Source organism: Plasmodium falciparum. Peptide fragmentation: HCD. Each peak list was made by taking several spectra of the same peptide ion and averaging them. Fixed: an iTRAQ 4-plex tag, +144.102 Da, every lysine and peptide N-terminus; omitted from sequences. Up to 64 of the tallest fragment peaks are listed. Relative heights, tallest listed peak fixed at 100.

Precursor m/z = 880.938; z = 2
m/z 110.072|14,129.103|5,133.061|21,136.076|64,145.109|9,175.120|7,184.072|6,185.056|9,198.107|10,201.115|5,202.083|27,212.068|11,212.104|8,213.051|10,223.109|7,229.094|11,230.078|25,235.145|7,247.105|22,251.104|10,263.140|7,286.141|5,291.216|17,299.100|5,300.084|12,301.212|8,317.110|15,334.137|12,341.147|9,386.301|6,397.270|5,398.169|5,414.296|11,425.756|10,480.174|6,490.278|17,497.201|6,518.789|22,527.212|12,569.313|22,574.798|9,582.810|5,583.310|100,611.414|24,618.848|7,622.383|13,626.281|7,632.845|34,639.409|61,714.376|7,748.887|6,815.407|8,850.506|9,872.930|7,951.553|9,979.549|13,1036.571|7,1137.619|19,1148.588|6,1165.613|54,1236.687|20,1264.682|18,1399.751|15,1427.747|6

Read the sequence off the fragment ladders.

Charge 2+ and m/z 880.938 put the neutral mass of the precursor at 1759.861 Da.

y series from the C-terminal end, starting value H2O + H+ (19.018):
y1 133.061: +114.043 = N
y2 247.105: +114.044 = N
y3 334.137: +87.032 = S
y4 497.201: +163.064 = Y
MH+ minus the last y ion: 1263.67 = an unresolved gap

b ions read from the N-terminal end; the starting point is a proton (1.007):
b1 301.212: +300.205 = R with the terminal +144.10
b2 414.296: +113.084 = L/I
b4 639.409: +225.113 = a gap that may be P + Q (this step gives no order)
b6 850.506: +211.097 = a gap that may be N + P (this step gives no order)
b7 979.549: +129.043 = E
b8 1036.571: +57.022 = G
b9 1165.613: +129.042 = E
b10 1264.682: +99.069 = V
b11 1427.747: +163.065 = Y
Final b -> MH+ less water: 315.11 = a gap that may be E + W (this step gives no order)

Result: RL(225.113 Da)(211.097 Da)EGEVYSNN, incomplete where a mass is shown. Read L as L or I.

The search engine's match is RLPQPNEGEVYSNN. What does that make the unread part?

Gap 225.113 -> PQ (225.111)
Gap 211.097 -> PN (211.096)
Its calculated mass is 1759.861 Da, and the precursor gives 1759.861.

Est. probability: 0.99
Peaks accounted for: 583.310 b9^2, 136.076 immonium Y, 639.409 b4, 1165.613 b9, 632.845 b10^2, 202.083 internal SN, 230.078 y2-NH3, 611.414 a4, 518.789 b8^2, 247.105 y2, 133.061 y1, 1236.687 a10, 1137.619 a9, 1264.682 b10, 490.278 b7^2, 1399.751 a11, 317.110 y3-NH3, 979.549 b7, 622.383 b4-NH3, 527.212 internal PNEGE, 334.137 y3, 229.094 y2-H2O, 414.296 b2, 251.104 internal YS, 850.506 b6, 145.109 tag ion, 951.553 a7, 341.147 internal PNE, 574.798 b9-NH3^2, 301.212 b1, 212.104 internal PN, 714.376 b11^2, 223.109 internal YS-CO, 235.145 internal VY-CO, 1036.571 b8, 626.281 internal PNEGEV, 263.140 internal VY, 184.072 internal SN-H2O, 480.174 y4-NH3, 1427.747 b11, 1148.588 b9-NH3, 386.301 a2, 748.887 b12-H2O^2, 497.201 y4, 397.270 b2-NH3, 398.169 internal PNEG, 286.141 internal GEV